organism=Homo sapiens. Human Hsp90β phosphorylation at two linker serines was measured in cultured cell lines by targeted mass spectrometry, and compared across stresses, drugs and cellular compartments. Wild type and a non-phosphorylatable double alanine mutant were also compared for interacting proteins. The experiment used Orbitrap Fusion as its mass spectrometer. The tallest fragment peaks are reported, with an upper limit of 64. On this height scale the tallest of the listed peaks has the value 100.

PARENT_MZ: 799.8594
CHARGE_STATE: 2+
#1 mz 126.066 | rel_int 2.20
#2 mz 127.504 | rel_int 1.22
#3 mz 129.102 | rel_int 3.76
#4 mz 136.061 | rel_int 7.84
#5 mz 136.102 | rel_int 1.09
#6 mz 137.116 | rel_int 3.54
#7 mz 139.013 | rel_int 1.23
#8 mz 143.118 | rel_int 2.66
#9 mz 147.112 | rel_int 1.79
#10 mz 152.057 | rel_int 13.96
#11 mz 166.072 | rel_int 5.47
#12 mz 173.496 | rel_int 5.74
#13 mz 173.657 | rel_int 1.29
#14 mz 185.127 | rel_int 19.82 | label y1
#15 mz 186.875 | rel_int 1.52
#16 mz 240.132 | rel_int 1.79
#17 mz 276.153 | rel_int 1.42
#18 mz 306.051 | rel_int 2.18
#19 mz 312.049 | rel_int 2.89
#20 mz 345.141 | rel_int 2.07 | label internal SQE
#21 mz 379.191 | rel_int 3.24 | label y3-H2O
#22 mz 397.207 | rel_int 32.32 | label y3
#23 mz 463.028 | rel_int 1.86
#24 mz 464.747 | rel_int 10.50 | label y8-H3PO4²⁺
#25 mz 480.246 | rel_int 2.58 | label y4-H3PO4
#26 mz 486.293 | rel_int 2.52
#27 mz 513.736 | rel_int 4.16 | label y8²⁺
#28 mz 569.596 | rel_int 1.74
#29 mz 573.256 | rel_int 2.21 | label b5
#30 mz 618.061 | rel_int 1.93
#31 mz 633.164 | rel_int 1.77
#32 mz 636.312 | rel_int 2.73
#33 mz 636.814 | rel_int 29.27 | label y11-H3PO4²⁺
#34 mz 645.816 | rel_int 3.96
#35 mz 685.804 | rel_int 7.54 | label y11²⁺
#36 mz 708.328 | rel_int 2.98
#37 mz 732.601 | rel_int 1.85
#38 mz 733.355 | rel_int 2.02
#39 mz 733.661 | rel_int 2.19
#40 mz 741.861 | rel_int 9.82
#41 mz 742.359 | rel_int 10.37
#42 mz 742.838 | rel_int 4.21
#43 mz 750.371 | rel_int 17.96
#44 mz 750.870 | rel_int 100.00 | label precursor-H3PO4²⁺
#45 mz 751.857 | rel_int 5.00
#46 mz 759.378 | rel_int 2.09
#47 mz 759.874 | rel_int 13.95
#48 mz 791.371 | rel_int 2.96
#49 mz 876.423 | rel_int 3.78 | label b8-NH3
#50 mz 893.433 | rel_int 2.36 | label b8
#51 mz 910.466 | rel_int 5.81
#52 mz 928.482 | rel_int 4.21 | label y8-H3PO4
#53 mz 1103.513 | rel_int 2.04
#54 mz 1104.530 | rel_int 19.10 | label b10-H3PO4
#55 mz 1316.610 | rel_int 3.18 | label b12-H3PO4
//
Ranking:
1. LDSQEPGR[Label:13C(6)15N(4)]QT[Phospho]PDR[Label:13C(6)15N(4)] 99%
Formula: C48[13C]12H100N13[15N]8O27P
Cleavages seen: 5 of 12
Protein's organism: Homo sapiens
Neutral mass: 1597.704 Da
Order not shown by the fragments: L1-D2, S3-E5, P6-R8, Q9-T10, P11-D12